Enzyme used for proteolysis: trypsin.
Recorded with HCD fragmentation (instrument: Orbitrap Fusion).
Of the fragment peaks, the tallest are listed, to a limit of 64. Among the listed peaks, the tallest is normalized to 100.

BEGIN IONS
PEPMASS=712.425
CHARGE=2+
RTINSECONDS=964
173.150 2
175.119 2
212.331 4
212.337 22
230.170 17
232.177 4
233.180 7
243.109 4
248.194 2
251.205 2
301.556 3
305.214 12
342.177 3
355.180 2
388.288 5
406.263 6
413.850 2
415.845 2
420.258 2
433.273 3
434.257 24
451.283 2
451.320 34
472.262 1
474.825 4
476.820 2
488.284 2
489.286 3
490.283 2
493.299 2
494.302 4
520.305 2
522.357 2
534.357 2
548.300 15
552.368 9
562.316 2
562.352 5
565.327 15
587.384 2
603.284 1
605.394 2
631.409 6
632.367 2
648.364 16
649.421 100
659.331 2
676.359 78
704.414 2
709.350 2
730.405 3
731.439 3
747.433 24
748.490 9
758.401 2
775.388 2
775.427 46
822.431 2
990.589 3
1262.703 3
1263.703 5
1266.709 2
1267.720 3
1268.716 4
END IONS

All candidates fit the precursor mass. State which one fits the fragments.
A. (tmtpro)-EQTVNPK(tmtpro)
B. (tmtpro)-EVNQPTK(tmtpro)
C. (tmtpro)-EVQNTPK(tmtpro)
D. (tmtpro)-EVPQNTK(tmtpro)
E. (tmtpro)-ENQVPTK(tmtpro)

E, (tmtpro)-ENQVPTK(tmtpro). Match counts for b and y ions: 4 for A, 6 for B, 5 for C, 4 for D and 9 for E.

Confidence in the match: very strong, 98%
Fragment annotation: 649.421 is y3 | 676.359 is b3 | 775.427 is b4 | 451.320 is y1 | 747.433 is a4 | 434.257 is b1 | 648.364 is a3 | 548.300 is b2 | 305.214 is cleaved tag | 552.368 is y2 | 748.490 is y4 | 406.263 is a1 | 631.409 is y3-H2O | 243.109 is NQ internal | 342.177 is NQV internal | 990.589 is y6 | 534.357 is y2-H2O | 520.305 is a2 | 659.331 is b3-NH3 | 758.401 is b4-NH3